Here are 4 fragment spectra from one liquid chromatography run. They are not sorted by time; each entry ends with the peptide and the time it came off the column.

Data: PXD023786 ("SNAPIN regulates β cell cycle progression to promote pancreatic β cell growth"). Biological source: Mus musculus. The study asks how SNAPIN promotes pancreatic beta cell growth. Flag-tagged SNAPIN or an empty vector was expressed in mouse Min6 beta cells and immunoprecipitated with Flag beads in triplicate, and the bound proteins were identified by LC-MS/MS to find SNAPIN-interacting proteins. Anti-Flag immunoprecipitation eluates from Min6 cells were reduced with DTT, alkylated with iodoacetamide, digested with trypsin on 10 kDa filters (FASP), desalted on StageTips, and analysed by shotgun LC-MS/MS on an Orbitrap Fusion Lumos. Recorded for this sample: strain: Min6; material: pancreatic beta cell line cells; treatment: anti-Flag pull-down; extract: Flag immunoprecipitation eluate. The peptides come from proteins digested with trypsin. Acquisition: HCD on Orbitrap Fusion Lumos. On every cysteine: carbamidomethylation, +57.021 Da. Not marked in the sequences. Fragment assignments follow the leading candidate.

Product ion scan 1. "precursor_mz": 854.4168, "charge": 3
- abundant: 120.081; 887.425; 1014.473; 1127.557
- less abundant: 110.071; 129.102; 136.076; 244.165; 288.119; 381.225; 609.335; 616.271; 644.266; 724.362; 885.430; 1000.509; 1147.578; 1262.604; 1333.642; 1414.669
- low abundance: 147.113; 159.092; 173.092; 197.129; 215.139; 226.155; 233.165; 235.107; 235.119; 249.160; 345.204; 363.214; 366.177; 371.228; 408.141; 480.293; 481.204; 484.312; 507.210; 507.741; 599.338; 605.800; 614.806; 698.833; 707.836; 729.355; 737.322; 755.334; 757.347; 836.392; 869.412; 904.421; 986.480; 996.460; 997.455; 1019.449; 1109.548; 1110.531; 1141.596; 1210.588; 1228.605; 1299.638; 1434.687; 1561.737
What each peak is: y(1) at 147.113 | y(2) at 244.165 | y(3) at 381.225 | y(4) at 480.293 | y(5) at 609.335 | y(6) at 724.362 | y(7) at 887.425 | y(8) at 1000.509 | y(9) at 1147.578 | y(10) at 1262.604 | y(11) at 1333.642 | y(12) at 1434.687 | b(3) at 371.228 | b(4) at 484.312 | b(5) at 599.338 | b(8) at 885.430 | b(9) at 1014.473 | b(9)^2 at 507.741 | b(10) at 1127.557 | b(11) at 1228.605 | b(11)^2 at 614.806 | b(12) at 1299.638 | b(13) at 1414.669 | b(13)^2 at 707.836 | b(14) at 1561.737 | y(1)-H2O at 129.102 | y(2)-H2O at 226.155 | y(3)-H2O at 363.214 | y(7)-H2O at 869.412 | b(9)-H2O at 996.460 | b(9)-NH3 at 997.455 | b(10)-H2O at 1109.548 | b(10)-NH3 at 1110.531 | b(11)-H2O at 1210.588 | b(11)-H2O^2 at 605.800 | b(13)-H2O^2 at 698.833 | a(9) at 986.480 | internal TA at 173.092 | internal LT-H2O at 197.129 | internal LT at 215.139 | internal HP at 235.119 | internal TAD at 288.119 | internal EVH at 366.177 | internal YDE at 408.141 | internal DEVH at 481.204 | internal YDEV at 507.210 | imm(H) at 110.071 | imm(F) at 120.081 | imm(Y) at 136.076
Sequence: KIEIDNGDELTADFLYDEVHPK
Match confidence: 99%
Retention time: 95.8 min

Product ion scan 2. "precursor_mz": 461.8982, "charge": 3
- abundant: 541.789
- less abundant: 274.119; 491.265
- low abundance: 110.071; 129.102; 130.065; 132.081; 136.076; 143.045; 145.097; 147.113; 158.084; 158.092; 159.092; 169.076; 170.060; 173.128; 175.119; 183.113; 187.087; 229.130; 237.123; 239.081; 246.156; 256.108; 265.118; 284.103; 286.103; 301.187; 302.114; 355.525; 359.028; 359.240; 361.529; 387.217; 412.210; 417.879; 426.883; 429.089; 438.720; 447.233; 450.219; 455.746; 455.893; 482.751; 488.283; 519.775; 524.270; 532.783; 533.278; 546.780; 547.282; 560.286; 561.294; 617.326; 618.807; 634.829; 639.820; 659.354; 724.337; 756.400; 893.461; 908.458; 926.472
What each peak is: y(1) at 175.119 | y(2) at 246.156 | y(3) at 359.240 | y(4) at 488.283 | y(5) at 617.326 | y(6)^2 at 387.217 | y(7)^2 at 455.746 | y(8)^2 at 491.265 | y(9)^2 at 541.789 | y(9)^3 at 361.529 | y(10)^2 at 634.829 | b(2) at 302.114 | y(1)-NH3 at 158.092 | y(2)-NH3 at 229.130 | y(6)-NH3 at 756.400 | y(7)-NH3 at 893.461 | y(7)-NH3^2 at 447.233 | y(8)-NH3^2 at 482.751 | y(9)-H2O^2 at 532.783 | y(9)-NH3^2 at 533.278 | b(2)-H2O at 284.103 | a(2) at 274.119 | precursor-H2O^3 at 455.893 | imm(H) at 110.071 | imm(W) at 159.092
Sequence: DWTAHREEIAR
Match confidence: 99%
Retention time: 30.0 min

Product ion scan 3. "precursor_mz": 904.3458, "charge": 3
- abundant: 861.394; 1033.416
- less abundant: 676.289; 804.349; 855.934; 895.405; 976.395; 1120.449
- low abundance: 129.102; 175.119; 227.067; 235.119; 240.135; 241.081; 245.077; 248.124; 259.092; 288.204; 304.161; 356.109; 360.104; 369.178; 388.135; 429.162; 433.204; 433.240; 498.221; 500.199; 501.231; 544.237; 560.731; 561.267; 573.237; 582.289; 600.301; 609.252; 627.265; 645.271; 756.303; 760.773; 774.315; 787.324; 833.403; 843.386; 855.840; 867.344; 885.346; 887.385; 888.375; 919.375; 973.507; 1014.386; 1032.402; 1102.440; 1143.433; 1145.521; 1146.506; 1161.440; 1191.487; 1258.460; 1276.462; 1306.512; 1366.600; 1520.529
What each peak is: y(1) at 175.119 | y(2) at 304.161 | y(3) at 433.204 | y(4) at 561.267 | y(5) at 676.289 | y(6) at 804.349 | y(7) at 919.375 | y(8) at 976.395 | y(9) at 1033.416 | y(10) at 1120.449 | y(10)^2 at 560.731 | y(11) at 1191.487 | y(12) at 1306.512 | b(5) at 645.271 | b(6) at 774.315 | b(8) at 1032.402 | b(9) at 1161.440 | b(10) at 1276.462 | b(12) at 1520.529 | b(12)^2 at 760.773 | y(4)-NH3 at 544.237 | y(6)-NH3 at 787.324 | y(10)-H2O at 1102.440 | b(2)-H2O at 240.135 | b(3)-H2O at 369.178 | b(4)-H2O at 498.221 | b(5)-H2O at 627.265 | b(6)-H2O at 756.303 | b(7)-H2O at 885.346 | b(8)-H2O at 1014.386 | b(9)-H2O at 1143.433 | b(10)-H2O at 1258.460 | internal ED-H2O at 227.067 | internal EE-H2O at 241.081 | internal ED at 245.077 | internal EE at 259.092 | internal DED at 360.104 | internal EEE at 388.135
Sequence: EKEEEEEEEDEDASGGDQDQEER
Match confidence: 99%
Retention time: 19.5 min

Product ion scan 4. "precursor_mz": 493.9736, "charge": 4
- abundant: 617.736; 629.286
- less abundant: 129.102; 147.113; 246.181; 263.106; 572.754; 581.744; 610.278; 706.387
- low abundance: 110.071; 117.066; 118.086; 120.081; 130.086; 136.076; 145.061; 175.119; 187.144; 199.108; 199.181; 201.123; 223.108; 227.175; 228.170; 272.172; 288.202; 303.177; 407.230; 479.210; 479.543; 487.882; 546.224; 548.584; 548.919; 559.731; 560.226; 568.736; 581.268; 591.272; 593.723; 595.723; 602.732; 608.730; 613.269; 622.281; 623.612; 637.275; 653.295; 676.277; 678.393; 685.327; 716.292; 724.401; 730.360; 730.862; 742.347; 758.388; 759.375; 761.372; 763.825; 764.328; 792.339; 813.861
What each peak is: y(1) at 175.119 | y(3) at 303.177 | y(5) at 581.268 | y(9)^2 at 572.754 | y(10)^2 at 637.275 | y(13)^3 at 548.584 | y(14)^3 at 591.272 | y(15)^3 at 610.278 | y(16)^3 at 629.286 | b(2) at 145.061 | y(12)-NH3^2 at 764.328 | y(13)-NH3^2 at 813.861 | a(2) at 117.066 | imm(Y) at 136.076 | y(13)^3 isotope at 548.919
Sequence: SGGQVRDEYREDYDAGR
Match confidence: 99%
Retention time: 27.1 min